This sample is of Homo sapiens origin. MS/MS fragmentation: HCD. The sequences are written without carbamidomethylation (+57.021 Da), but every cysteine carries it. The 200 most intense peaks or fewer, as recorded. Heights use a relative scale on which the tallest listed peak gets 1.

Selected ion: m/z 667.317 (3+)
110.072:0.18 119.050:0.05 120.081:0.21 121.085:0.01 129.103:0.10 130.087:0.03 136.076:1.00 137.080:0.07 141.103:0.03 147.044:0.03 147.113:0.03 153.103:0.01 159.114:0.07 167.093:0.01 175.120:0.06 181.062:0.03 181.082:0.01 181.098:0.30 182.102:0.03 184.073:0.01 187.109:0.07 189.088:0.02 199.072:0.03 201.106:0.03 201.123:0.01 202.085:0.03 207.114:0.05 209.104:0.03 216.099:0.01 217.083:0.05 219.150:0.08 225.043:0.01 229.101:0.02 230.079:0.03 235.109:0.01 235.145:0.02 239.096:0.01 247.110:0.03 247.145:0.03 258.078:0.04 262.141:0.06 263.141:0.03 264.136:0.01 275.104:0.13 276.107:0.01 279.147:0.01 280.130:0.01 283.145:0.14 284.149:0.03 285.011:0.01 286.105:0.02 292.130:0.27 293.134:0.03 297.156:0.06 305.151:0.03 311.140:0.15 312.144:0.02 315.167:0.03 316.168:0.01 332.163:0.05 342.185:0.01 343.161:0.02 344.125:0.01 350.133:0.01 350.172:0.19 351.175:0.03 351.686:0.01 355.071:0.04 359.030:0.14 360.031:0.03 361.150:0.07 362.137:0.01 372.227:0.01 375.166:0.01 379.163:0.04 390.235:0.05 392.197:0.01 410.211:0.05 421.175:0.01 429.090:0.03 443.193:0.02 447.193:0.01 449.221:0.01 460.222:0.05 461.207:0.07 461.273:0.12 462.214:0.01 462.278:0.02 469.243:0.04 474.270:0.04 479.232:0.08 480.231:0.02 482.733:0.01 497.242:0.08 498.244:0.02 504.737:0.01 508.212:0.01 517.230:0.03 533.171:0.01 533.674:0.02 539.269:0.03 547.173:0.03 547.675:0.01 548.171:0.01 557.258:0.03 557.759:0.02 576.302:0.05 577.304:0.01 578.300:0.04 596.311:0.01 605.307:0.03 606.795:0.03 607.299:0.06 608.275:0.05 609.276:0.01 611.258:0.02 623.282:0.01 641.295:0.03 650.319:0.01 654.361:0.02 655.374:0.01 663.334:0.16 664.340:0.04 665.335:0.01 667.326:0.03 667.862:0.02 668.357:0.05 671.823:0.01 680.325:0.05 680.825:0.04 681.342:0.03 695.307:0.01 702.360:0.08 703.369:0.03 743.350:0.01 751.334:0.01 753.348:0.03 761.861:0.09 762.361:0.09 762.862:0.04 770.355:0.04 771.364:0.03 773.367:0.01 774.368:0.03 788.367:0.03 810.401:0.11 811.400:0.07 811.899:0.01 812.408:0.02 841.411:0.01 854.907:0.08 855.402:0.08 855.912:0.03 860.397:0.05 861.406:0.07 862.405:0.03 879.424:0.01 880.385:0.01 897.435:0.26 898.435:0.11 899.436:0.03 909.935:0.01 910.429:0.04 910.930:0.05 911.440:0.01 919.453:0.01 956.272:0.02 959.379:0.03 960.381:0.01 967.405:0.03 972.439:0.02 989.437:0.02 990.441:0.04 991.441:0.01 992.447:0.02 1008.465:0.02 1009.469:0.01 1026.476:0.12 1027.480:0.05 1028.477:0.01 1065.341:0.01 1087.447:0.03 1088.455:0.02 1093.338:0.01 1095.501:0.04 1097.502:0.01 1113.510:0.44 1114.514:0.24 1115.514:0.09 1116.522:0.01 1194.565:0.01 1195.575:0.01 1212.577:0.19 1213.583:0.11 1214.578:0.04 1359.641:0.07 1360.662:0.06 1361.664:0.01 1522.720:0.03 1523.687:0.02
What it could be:
* YQSVYFVSESFSDAKDK [0.99]
Modified residues: none | Formula: C91H130N20O31 | Intensity explained: 69% | Backbone bonds with an ion: 15 of 16 | Protein: Tyrosine 3-monooxygenase (TH, P07101) | Position in protein: 458-474 | Organism: Homo sapiens | Order not fixed by the main ion series: Y1-Q2
Explained peaks: 136.076 imm. Y | 1113.510 y10 | 292.130 b2 | 897.435 y8 | 1114.514 y10 isotope | 120.081 imm. F | 1212.577 y11 | 350.172 int SVY | 663.334 y6 | 311.140 int YF | 283.145 int YF-CO | 275.104 b2-NH3 | 1026.476 y9 | 461.273 y4 | 810.401 y7 | 898.435 y8 isotope | 1213.583 y11 isotope | 129.103 y1-H2O | 761.861 y13^2+ | 762.361 y13^2+ isotope | 1115.514 y10 2nd isotope | 854.907 y15^2+ | 219.150 int FV-CO | 855.402 y15^2+ isotope | 497.242 int SVYF | 361.150 b3-H2O | 137.080 imm. Y isotope | 187.109 y3-NH3^2+ | 461.207 b4-NH3 | 1359.641 y12 | 811.400 y7 isotope | 262.141 y2 | 297.156 int QSV-H2O | 576.302 y5 | 910.930 y16-NH3^2+ isotope | 680.325 y12^2+ | 390.235 y3 | 1027.480 y9 isotope | 217.083 int SE | 410.211 int VYF | 207.114 int SF-CO | 332.163 int SVY-H2O | 460.222 b4-H2O | 379.163 b3 | 664.340 y6 isotope | 680.825 y12^2+ isotope | 762.862 y13^2+ 2nd isotope | 1095.501 y10-H2O | 770.355 b6-H2O | 910.429 y16-NH3^2+ | 1214.578 y11 2nd isotope | 147.113 y1 | 899.436 y8 2nd isotope | 293.134 b2 isotope | 557.258 y10^2+ | 199.072 int SE-H2O | 1522.720 y13 | 351.175 int SVY isotope | 606.795 y11^2+ | 788.367 b6 | 130.087 y1-NH3 | 771.364 b6-H2O isotope | 263.141 int VY | 315.167 int QSV | 753.348 y13-NH3^2+ | 641.295 b5 | 284.149 int YF-CO isotope | 247.145 int FV | 312.144 int YF isotope | 1008.465 y9-H2O | 498.244 int SVYF isotope | 462.278 y4 isotope | 189.088 int SE-CO | 235.145 int VY-CO | 557.759 y10^2+ isotope | 812.408 y7 2nd isotope | 216.099 int QS | 1009.469 y9-H2O isotope | 909.935 y16-H2O^2+ | 504.737 y9-H2O^2+ | 449.221 y8^2+ | 235.109 int SF | 264.136 a2 | 462.214 b4-NH3 isotope | 316.168 int QSV isotope | 911.440 y16-NH3^2+ 2nd isotope | 121.085 imm. F isotope | 1028.477 y9 2nd isotope | 1195.575 y11-H2O isotope | 276.107 b2-NH3 isotope | 577.304 y5 isotope | 1194.565 y11-H2O | 372.227 y3-H2O | 879.424 y8-H2O | 421.175 int FSDA | 623.282 b5-H2O | 350.133 int FSD | 1116.522 y10 3rd isotope | 362.137 b3-NH3